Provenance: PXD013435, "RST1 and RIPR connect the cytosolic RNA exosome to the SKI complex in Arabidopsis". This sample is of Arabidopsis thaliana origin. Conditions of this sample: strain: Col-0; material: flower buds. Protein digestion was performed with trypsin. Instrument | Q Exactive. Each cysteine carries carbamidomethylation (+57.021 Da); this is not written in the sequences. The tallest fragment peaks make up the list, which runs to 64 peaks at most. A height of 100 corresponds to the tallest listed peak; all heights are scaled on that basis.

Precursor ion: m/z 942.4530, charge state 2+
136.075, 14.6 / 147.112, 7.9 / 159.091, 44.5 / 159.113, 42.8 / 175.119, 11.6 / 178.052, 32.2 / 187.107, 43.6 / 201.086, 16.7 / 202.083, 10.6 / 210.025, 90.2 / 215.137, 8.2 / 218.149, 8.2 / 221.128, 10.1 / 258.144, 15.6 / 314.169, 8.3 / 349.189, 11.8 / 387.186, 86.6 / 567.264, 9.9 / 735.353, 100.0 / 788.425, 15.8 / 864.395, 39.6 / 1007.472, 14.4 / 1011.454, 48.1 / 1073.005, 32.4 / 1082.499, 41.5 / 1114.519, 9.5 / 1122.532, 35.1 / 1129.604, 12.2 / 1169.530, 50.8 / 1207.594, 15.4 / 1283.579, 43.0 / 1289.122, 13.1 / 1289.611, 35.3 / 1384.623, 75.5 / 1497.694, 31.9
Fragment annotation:
ion	m/z
y1	147.112
y2	218.149
y3	349.189
y5	567.264
y7	735.353
y8	864.395
y9	1011.454
y10	1082.499
y11	1169.530
y12	1283.579
y13	1384.623
y14	1497.694
b2	187.107
b3	258.144
b4	387.186
a2	159.113
internal-AE	201.086
internal-NS	202.083
internal-IT	215.137
internal-AEI	314.169
First choice: SVAEITNSAFEPASMMAK (near certain, 99%)
PTMs: none; Chemical formula: C80H130N20O28S2; Theoretical neutral mass: 1882.8805 Da; Precursor mass error: +5.8 ppm; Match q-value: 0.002; Measured neutral mass: 1882.891 Da; Residues the ladder does not order: S1-V2, P12-A13, S14-M15